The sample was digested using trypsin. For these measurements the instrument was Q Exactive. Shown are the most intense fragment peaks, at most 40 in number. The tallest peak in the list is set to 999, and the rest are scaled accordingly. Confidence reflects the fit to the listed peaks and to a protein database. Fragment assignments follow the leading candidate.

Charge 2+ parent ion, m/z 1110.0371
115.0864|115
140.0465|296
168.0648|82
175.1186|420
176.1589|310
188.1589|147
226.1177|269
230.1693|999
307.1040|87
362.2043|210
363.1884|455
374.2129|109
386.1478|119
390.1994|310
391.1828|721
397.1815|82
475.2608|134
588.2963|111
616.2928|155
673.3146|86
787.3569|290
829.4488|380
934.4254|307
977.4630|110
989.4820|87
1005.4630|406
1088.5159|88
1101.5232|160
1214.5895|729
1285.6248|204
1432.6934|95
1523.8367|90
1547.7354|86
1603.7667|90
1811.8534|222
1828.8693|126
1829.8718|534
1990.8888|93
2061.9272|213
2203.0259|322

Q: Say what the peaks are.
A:
ion	m/z
tag ion	230.1693
y11	1214.5895
y1	175.1186
b7	1005.4630
y8	829.4488
b1	390.1994
b6	934.4254
b5	787.3569
internal PQ	226.1177
y17-H2O	1811.8534
a1	362.2043
y12	1285.6248
b3	616.2928
y4	475.2608
internal PQC[Carbamidomethyl]	386.1478
a3	588.2963
a7	977.4630
y3	374.2129
y13	1432.6934
y15	1603.7667
y9	989.4820
b4	673.3146

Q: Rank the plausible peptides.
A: {"[TMT6plex]-C[Carbamidomethyl]PQ[Deamidated]GNFAPQC[Carbamidomethyl]PGTVTAQR": "90%"}

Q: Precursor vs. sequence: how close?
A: m/z calculated: 1110.0304. Resulting error: +6.1 ppm.